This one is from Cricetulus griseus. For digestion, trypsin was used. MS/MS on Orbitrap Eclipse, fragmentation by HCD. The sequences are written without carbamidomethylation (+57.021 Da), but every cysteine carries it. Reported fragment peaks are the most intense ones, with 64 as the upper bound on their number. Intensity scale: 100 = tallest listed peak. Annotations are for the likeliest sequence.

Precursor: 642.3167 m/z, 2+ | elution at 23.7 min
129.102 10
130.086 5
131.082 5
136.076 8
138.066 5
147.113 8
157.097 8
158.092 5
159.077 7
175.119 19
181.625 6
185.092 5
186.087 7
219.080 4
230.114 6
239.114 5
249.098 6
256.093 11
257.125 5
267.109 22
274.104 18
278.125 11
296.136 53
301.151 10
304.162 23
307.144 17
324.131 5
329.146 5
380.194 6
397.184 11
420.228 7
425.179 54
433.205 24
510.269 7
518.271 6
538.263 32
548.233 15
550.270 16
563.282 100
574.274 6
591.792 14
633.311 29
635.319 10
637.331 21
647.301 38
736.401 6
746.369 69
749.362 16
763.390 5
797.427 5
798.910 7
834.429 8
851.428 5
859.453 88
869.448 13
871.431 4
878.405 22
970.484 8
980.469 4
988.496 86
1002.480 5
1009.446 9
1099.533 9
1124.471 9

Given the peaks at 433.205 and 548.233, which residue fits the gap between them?
Here the gap is 115.028, a match for aspartate (D) with its residue mass of 115.027.

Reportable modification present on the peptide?
None.

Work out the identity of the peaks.
y(1) +R 175.119, y(2) +E 304.162, y(3) +E 433.205, y(4) +D 548.233, y(5) +V 647.301, y(6) +V 746.369, y(7) +I 859.453, y(8) +E 988.496, y(9)++ +H 563.282, y(10)++ +G 591.792, b(2) +TG 159.077, b(3) +H 296.136, b(4) +E 425.179, b(5) +I 538.263, b(6) +V 637.331, b(7) +V 736.401, b(8) +D 851.428, b(9) +E 980.469, y(1)-NH3 158.092, y(8)-H2O 970.484, b(3)-H2O 278.125, a(2) 131.082, a(4) 397.184, a(5) 510.269, precursor-H2O++ 633.311, internal HE-CO 239.114, internal HE-H2O 249.098, internal HE 267.109, internal GHE 324.131, internal HEI 380.194

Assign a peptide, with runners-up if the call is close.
{"TGHEIVVDEER": "almost certain"}